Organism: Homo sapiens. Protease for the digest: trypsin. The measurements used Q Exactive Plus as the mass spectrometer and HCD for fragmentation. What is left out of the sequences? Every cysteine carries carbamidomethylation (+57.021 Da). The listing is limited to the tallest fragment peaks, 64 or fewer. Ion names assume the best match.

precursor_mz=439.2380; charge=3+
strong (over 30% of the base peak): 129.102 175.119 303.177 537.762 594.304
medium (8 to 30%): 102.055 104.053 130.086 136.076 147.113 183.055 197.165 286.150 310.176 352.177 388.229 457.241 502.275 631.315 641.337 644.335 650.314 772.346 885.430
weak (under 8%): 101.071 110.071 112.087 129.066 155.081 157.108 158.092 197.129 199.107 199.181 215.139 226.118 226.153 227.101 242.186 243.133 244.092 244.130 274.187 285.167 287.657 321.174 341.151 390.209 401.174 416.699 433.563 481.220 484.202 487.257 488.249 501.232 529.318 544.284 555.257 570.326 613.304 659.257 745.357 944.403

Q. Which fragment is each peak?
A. 175.119: y1 +R | 303.177: y2 +Q | 287.657: y4^2 +RD | 352.177: y5^2 +E | 416.699: y6^2 +E | 481.220: y7^2 +E | 537.762: y8^2 +L | 594.304: y9^2 +L | 242.186: b2 +KL | 157.108: y1-H2O | 158.092: y1-NH3 | 285.167: y2-H2O | 286.150: y2-NH3 | 401.174: y3-NH3 | 944.403: y7-NH3 | 433.563: p-NH3^3 | 101.071: immonium Q | 102.055: immonium E | 112.087: immonium R-NH3

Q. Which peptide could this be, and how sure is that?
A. {"KLLEEERDQR": "99%"}